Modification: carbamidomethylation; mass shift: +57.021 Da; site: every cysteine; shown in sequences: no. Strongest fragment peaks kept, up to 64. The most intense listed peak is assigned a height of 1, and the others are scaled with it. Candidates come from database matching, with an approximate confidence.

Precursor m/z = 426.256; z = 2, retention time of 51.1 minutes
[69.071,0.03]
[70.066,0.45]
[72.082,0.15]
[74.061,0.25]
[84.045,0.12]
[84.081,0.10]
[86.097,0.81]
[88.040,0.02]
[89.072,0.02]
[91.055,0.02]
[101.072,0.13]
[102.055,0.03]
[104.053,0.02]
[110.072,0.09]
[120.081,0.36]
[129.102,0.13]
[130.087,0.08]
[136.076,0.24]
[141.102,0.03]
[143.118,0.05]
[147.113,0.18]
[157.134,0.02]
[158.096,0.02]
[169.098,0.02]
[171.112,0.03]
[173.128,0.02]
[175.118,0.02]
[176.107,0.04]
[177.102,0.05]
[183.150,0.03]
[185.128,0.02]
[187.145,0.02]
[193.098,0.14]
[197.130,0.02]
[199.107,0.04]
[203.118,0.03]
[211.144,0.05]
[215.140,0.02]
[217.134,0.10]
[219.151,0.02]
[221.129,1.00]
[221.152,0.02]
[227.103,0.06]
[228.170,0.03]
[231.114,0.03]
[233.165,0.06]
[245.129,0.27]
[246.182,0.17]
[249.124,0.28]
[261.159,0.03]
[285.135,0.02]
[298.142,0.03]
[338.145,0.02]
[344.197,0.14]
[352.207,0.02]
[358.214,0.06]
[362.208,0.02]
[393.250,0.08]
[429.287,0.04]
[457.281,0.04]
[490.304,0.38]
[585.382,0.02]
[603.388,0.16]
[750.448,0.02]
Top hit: TFIPFVK (confidence 99%)
Modified residues: none
Matched intensity: 78%
Cleavages seen: 5 of 6
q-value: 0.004
Order not shown by the fragments: T1-F2
Annotated peaks: imm(P) 70.066, imm(V) 72.082, a1+ 74.061, imm(K-NH3) 84.081, imm(L/I) 86.097, imm(F) 120.081, y1-H2O+ 129.102, y1-NH3+ 130.087, y1+ 147.113, int(IP-CO) 183.150, int(IP) 211.144, int(PF-CO) 217.134, a2+ 221.129, y2-H2O+ 228.170, b2-H2O+ 231.114, int(FI-CO) 233.165, int(PF) 245.129, y2+ 246.182, b2+ 249.124, int(FI) 261.159, b3-H2O+ 344.197, int(FIP) 358.214, b3+ 362.208, y3+ 393.250, int(IPFV) 457.281, y4+ 490.304, y5+ 603.388

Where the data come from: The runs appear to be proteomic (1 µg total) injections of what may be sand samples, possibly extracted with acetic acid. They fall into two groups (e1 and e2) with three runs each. The proteins had been digested by trypsin. Frag. method: HCD.